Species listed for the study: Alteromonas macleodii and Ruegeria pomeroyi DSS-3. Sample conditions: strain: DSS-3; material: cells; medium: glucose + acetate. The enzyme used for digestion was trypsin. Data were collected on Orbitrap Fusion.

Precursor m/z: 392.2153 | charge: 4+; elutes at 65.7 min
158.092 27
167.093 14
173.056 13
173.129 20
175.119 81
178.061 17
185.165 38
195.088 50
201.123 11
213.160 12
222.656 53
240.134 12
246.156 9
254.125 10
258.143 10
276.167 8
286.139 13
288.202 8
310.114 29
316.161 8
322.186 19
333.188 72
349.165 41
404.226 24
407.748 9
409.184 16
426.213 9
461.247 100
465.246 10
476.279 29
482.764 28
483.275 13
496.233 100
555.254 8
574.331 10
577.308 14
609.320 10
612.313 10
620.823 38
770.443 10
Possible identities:
1. GHDVGKIDGILGAGTR, probability 0.99
Mods: none; Elemental formula: C66H112N22O22; Intensity explained: 46%; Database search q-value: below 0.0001; From protein: Lytic murein transglycosylase (SPO3226, Q5LNH9); Position in protein: 346-361; Observed mass: 1564.832 Da; Residues whose order the peaks leave open: G1-H2, G5-I10
Peak identities: 158.092 -> y1-NH3, 167.093 -> a2, 173.056 -> internal-DG, 175.119 -> y1, 195.088 -> b2, 276.167 -> y2, 286.139 -> internal-IDG, 310.114 -> b3, 316.161 -> y3-NH3, 333.188 -> y3, 404.226 -> y4, 409.184 -> b4, 461.247 -> y5, 574.331 -> y6